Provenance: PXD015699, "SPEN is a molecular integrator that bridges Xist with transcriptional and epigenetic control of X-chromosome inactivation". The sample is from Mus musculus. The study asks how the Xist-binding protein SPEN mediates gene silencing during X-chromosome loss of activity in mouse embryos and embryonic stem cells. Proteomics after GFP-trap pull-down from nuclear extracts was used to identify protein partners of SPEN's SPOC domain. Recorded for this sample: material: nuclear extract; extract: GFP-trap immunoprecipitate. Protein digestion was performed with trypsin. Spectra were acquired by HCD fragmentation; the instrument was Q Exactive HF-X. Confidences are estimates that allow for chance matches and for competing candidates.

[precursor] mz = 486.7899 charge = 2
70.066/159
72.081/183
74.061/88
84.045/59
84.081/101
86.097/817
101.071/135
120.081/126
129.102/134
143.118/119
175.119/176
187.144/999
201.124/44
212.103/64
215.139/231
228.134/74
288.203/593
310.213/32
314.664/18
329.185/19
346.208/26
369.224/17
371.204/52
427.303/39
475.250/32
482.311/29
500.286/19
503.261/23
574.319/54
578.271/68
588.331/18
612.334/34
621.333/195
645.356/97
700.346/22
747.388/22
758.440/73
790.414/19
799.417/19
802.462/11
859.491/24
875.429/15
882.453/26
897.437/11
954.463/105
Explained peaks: 346.208 y3 +QAK, 475.250 y4 +E, 574.319 y5 +V, 645.356 y6 +A, 758.440 y7 +L, 859.491 y8 +T, 215.139 b2 +LT, 129.102 y1-H2O, 201.124 y2-NH3, 329.185 y3-NH3, 310.213 b3-H2O, 187.144 a2, 72.081 imm. V, 74.061 imm. T, 84.045 imm. E-H2O, 84.081 imm. K-NH3, 86.097 imm. L/I, 101.071 imm. Q
First choice: LTLAVEQAK
How sure: confident
Molecular formula: C43H77N11O14
Theoretical neutral mass: 971.5651 Da
Error: +0.1 ppm
Species: Mus musculus
Residues the ladder does not order: Q7-K9